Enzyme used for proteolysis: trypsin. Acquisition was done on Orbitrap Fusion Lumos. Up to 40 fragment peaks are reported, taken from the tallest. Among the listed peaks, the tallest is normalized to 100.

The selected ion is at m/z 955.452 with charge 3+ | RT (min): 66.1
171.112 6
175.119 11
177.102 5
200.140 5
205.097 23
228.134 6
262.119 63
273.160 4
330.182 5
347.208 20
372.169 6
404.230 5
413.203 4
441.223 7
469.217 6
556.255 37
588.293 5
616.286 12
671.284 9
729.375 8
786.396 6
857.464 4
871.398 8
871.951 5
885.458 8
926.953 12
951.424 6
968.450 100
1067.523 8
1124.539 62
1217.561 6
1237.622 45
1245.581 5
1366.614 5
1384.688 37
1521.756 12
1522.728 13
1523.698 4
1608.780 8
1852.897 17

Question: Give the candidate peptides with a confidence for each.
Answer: FGGLGSGSDYAPFSHFIGVPSIDMSYR, 0.99

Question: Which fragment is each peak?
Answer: y1 (175.119), y4 (556.255), y5 (671.284), y7 (871.398), y8 (968.450), y9 (1067.523), y10 (1124.539), y11 (1237.622), y12 (1384.688), y13 (1521.756), y14 (1608.780), y16 (1852.897), y16++ (926.953), y23++ (1245.581), b2 (205.097), b3 (262.119), y8-NH3 (951.424), a2 (177.102), internal GL (171.112), internal GGL (228.134), internal FSH (372.169), internal PSID (413.203), internal PFSH (469.217), internal PFSHF (616.286), internal PFSHFI (729.375)

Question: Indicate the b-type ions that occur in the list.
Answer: b2 and b3.

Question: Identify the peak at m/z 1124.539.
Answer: m/z: 1124.539 | Ion: y10 | Description: the last 10 residues (GVPSIDMSYR), charge 1+

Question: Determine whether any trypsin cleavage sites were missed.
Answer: No site was missed.

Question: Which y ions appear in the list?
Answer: y1, y4, y5, y7, y8, y9, y10, y11, y12, y13, y14, y16 and y23.